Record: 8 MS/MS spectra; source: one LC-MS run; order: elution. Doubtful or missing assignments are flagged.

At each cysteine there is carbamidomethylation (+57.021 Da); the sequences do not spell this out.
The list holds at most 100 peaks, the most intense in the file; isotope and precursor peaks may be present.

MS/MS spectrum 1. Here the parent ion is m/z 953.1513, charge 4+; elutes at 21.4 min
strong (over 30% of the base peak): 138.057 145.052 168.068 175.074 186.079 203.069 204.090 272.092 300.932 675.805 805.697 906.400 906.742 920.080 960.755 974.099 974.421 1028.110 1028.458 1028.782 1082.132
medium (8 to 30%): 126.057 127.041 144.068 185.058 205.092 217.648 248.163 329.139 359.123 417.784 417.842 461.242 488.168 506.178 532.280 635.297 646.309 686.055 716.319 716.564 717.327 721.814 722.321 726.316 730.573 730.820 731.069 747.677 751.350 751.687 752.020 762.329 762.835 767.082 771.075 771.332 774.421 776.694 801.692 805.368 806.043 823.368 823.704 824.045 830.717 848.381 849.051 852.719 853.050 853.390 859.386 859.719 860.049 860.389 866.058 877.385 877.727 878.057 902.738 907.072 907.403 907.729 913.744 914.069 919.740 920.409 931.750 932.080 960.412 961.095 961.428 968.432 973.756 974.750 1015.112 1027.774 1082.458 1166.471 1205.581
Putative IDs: no confident match

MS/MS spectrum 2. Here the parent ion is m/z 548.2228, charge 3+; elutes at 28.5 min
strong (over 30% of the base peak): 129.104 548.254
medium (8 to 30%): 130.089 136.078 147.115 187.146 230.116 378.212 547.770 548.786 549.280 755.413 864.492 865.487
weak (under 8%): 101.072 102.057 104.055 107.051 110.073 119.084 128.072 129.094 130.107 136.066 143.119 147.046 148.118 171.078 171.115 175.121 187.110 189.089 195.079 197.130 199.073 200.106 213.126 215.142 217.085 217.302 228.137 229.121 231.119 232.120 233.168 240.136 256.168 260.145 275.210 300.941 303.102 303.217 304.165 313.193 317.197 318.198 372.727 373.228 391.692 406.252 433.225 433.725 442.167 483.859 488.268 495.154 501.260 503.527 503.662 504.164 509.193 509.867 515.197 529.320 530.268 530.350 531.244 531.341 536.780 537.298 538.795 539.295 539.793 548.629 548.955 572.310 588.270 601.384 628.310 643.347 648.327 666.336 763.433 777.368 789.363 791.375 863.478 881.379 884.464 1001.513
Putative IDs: no peptide assigned

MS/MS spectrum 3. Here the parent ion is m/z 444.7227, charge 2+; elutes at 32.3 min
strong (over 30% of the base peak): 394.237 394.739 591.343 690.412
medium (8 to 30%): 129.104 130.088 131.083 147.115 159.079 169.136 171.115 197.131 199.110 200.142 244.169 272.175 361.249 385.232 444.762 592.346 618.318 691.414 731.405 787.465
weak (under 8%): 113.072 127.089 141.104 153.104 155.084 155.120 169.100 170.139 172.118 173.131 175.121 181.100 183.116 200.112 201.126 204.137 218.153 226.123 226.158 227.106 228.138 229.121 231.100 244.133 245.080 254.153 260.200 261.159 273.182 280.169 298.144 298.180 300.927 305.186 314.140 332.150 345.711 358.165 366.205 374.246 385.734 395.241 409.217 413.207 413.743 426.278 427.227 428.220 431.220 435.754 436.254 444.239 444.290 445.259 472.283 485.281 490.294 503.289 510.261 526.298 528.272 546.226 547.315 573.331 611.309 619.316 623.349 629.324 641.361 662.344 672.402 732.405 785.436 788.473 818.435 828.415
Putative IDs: none found

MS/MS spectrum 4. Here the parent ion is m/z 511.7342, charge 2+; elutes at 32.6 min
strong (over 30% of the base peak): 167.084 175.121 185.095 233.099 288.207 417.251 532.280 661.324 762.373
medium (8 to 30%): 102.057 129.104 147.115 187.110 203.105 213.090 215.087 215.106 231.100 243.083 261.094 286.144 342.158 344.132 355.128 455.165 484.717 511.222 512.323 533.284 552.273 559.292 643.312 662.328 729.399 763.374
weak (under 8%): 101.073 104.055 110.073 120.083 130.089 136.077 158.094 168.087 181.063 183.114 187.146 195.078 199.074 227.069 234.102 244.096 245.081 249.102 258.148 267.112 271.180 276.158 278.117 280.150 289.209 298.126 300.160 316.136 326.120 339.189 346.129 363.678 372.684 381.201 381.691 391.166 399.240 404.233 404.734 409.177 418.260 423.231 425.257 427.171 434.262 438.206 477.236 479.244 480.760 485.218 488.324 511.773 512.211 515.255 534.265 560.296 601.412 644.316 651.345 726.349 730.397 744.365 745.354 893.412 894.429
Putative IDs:
1) EMTEDELR (0.99)
Bond coverage: 7 of 7
Protein match: Ribosome-recycling factor (frr, A0AAW9K1A7)
Ion assignments: 175.121 -> y1 +R | 288.207 -> y2 +L | 417.251 -> y3 +E | 532.280 -> y4 +D | 661.324 -> y5 +E | 762.373 -> y6 +T | 381.691 -> y6^2+ | 893.412 -> y7 +M | 261.094 -> b2 +EM | 158.094 -> y1-NH3 | 271.180 -> y2-NH3 | 399.240 -> y3-H2O | 515.255 -> y4-NH3 | 643.312 -> y5-H2O | 744.365 -> y6-H2O | 372.684 -> y6-H2O^2+ | 438.206 -> y7-H2O^2+ | 243.083 -> b2-H2O | 344.132 -> b3-H2O | 102.057 -> a1 | 233.099 -> a2 | 203.105 -> int(TE-CO) | 213.090 -> int(TE-H2O) | 231.100 -> int(TE) | 346.129 -> int(TED) | 104.055 -> imm(M) | 234.102 -> a2 iso1 | 289.209 -> y2 iso1 | 533.284 -> y4 iso1 | 644.316 -> y5-H2O iso1 | 662.328 -> y5 iso1 | 763.374 -> y6 iso1
Probable co-eluting peptide: EDQVEFEK/2 at m/z 512.24, with 147.115 -> y1 | 245.081 -> b2 | 276.158 -> y2 | 423.231 -> y3 | 552.273 -> y4 | 651.345 -> y5 | 894.429 -> y7

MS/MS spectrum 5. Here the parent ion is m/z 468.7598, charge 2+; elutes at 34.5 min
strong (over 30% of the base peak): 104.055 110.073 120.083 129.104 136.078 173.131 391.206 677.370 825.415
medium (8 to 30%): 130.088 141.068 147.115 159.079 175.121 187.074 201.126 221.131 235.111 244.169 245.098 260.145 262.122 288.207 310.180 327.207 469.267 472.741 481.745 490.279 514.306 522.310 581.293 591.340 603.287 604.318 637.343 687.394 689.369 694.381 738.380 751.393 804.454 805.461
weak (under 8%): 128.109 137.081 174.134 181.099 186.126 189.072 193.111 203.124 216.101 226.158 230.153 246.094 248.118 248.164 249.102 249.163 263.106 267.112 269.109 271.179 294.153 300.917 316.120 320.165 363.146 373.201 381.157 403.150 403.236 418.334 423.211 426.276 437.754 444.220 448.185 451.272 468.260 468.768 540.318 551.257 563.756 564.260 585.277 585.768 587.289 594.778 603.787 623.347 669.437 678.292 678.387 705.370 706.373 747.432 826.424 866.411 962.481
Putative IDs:
1) MKYPEIR (0.60)
Ion assignments: 175.121 -> y1 +R | 288.207 -> y2 +I | 514.306 -> y4 +PE | 677.370 -> y5 +Y | 403.236 -> y6^2+ +K | 260.145 -> b2 +MK | 423.211 -> b3 +Y | 271.179 -> y2-NH3 | 104.055 -> imm(M) | 136.078 -> imm(Y) | 137.081 -> imm(Y) iso1
Probable co-eluting peptide: ADFNVPM(ox)K/2 at m/z 469.23, with 147.115 -> y1 | 187.074 -> b2 | 294.153 -> y2 | 391.206 -> y3 | 490.279 -> y4 | 604.318 -> y5 | 751.393 -> y6

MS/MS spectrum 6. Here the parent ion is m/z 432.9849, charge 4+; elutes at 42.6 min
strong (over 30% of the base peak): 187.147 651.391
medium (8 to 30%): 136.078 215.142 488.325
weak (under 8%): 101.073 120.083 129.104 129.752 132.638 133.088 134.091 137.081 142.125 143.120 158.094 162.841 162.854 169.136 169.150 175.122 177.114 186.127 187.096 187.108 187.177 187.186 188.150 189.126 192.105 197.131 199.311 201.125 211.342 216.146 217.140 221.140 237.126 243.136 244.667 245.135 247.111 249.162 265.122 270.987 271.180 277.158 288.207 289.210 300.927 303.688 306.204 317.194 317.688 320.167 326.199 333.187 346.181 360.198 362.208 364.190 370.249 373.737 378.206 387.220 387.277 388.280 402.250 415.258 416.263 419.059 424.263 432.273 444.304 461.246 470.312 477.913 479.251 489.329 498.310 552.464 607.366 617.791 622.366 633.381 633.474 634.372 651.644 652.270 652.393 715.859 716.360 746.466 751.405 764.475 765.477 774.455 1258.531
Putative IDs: none found

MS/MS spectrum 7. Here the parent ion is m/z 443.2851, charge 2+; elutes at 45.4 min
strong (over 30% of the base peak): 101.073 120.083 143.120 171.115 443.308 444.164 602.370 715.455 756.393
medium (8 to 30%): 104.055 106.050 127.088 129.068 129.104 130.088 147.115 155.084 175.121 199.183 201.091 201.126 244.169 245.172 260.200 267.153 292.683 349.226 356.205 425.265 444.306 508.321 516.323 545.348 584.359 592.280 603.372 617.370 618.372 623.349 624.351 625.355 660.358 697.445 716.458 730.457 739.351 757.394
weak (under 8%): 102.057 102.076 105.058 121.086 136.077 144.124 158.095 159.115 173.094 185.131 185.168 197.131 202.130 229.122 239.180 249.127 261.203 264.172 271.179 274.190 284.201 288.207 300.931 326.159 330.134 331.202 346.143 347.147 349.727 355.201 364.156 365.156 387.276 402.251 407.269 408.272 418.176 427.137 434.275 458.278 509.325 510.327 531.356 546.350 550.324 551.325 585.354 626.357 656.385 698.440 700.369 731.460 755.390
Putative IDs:
1) GILGTGIVR (0.90)
Bond coverage: 6 of 8
Protein match: FAD-dependent oxidoreductase (RAK27_04325, A0AAW9K357)
Ion assignments: 175.121 -> y1 +R | 274.190 -> y2 +V | 387.276 -> y3 +I | 545.348 -> y5 +TG | 602.370 -> y6 +G | 715.455 -> y7 +L | 171.115 -> b2 +GI | 284.201 -> b3 +L | 158.095 -> y1-NH3 | 264.172 -> y5-H2O^2+ | 584.359 -> y6-H2O | 292.683 -> y6-H2O^2+ | 697.445 -> y7-H2O | 349.226 -> y7-H2O^2+ | 143.120 -> a2 | 434.275 -> p-H2O^2+ | 144.124 -> a2 iso1 | 349.727 -> y7-H2O^2+ iso1 | 546.350 -> y5 iso1 | 603.372 -> y6 iso1 | 716.458 -> y7 iso1

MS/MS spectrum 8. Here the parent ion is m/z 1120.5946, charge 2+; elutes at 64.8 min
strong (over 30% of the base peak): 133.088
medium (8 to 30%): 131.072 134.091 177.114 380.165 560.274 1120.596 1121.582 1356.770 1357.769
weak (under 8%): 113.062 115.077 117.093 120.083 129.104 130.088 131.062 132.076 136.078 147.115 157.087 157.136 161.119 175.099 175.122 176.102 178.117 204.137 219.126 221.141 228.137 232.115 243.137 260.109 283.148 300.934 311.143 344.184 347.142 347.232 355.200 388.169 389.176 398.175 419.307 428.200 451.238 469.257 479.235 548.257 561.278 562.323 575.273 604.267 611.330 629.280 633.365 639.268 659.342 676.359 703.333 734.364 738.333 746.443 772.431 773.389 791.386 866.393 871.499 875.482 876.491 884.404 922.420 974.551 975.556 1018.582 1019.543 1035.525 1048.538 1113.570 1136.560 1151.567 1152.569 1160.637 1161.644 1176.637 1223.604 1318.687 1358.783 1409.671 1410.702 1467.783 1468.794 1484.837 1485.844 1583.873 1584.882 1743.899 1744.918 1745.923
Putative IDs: unknown

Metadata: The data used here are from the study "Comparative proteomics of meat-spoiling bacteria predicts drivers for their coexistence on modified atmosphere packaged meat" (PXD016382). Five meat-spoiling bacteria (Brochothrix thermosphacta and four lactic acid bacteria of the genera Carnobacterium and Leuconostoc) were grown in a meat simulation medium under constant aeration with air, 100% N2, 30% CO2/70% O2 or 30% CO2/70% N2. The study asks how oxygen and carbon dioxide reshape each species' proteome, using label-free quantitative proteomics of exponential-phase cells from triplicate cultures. Sample details: material: bacterial cells; medium: meat simulation medium; time: exponential growth phase. Proteins were subjected to digestion with trypsin. Spectra were recorded on Q Exactive HF-X using HCD fragmentation.